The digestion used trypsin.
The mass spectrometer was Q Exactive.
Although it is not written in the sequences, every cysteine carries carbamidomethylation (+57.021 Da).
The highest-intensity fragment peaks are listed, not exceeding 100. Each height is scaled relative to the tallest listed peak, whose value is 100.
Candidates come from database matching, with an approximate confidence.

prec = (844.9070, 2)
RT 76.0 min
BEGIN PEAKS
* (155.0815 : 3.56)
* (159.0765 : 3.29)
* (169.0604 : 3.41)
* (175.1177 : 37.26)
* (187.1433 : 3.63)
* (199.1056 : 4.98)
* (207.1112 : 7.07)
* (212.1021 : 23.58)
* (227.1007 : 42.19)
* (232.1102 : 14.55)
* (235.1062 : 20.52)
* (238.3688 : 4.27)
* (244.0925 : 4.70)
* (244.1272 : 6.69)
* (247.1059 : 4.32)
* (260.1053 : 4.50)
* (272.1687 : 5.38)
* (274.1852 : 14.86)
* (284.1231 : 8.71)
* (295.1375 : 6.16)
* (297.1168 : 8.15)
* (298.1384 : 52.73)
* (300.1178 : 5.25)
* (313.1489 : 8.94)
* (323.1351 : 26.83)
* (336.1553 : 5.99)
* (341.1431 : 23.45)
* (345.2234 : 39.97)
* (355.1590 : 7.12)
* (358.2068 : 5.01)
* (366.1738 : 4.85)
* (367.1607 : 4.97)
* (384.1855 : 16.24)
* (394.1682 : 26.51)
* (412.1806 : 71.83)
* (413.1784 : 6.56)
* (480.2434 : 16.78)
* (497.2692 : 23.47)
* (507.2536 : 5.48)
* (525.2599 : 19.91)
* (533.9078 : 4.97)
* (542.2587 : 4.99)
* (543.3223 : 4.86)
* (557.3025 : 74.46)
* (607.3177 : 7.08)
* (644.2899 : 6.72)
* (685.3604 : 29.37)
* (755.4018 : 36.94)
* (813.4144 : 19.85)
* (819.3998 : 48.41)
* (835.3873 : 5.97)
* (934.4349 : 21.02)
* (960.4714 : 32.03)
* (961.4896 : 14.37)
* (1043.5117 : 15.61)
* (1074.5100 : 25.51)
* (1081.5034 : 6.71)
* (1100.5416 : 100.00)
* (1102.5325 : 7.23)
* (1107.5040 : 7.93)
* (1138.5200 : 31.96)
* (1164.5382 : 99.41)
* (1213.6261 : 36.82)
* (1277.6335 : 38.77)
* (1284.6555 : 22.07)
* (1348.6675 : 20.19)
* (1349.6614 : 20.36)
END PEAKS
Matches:
1. GGPEAIGM(ox)FQQPDAVR - near certain
Mods: oxidation on M8; Formula: C72H113N21O24S; Calculated monoisotopic mass: 1687.7988 Da; Matched intensity: 71%; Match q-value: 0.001; Observed mass: 1687.799 Da
Assignments: 175.1177 -> y1, 274.1852 -> y2, 345.2234 -> y3, 557.3025 -> y5, 685.3604 -> y6, 813.4144 -> y7, 960.4714 -> y8, 1107.5040 -> y9, 1164.5382 -> y10, 1277.6335 -> y11, 1348.6675 -> y12, 212.1021 -> b3, 341.1431 -> b4, 412.1806 -> b5, 525.2599 -> b6, 1100.5416 -> y10-64, 1213.6261 -> y11-64, 1284.6555 -> y12-64, 323.1351 -> b4-18, 394.1682 -> b5-18, 507.2536 -> b6-18, 313.1489 -> a4, 384.1855 -> a5, 497.2692 -> a6, 155.0815 -> int GP, 199.1056 -> int PE-28, 227.1007 -> int PE, 284.1231 -> int GPE, 298.1384 -> int PEA, 355.1590 -> int GPEA, 1349.6614 -> y12 iso1